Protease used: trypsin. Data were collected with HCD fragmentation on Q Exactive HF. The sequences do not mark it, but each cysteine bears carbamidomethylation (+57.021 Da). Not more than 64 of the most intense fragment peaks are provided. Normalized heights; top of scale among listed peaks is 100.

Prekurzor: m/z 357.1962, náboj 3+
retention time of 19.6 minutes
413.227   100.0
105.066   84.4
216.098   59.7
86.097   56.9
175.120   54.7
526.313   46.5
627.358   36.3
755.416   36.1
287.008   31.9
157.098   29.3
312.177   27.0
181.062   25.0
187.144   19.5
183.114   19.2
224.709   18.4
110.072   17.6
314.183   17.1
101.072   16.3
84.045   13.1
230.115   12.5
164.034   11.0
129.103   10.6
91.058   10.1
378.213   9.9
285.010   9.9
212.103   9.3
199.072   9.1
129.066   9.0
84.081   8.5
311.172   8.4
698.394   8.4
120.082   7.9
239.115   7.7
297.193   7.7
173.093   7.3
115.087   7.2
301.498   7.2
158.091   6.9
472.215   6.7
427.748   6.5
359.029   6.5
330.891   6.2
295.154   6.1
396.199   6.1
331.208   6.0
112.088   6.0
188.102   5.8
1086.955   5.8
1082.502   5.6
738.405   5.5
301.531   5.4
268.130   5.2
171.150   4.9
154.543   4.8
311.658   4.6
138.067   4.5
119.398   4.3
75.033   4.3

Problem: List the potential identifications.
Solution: SQVGATITHR
Certainty: secure

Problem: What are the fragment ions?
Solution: y1 175.12, y2 312.18, y3 413.23, y4 526.31, y5 627.36, y5^2 314.18, y6 698.39, y7 755.42, y7^2 378.21, y8^2 427.75, b2 216.10, y1-NH3 158.09, y2-NH3 295.15, y3-NH3 396.20, b2-NH3 199.07, a2 188.10, internal GA 129.07, internal VG-CO 129.10, internal VG 157.10, internal AT 173.09, internal GAT-H2O 212.10, internal GAT 230.12, internal TH 239.12, Q-NH3 immonium 84.05, L/I immonium 86.10, Q immonium 101.07, H immonium 110.07, R-NH3 immonium 112.09

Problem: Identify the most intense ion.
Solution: The signal at m/z 413.227 is annotated y3: the last 3 residues (THR), charge 1+.

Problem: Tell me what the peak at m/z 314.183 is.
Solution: What appears at m/z 314.183 is y5^2, namely the last 5 residues (TITHR), charge 2+.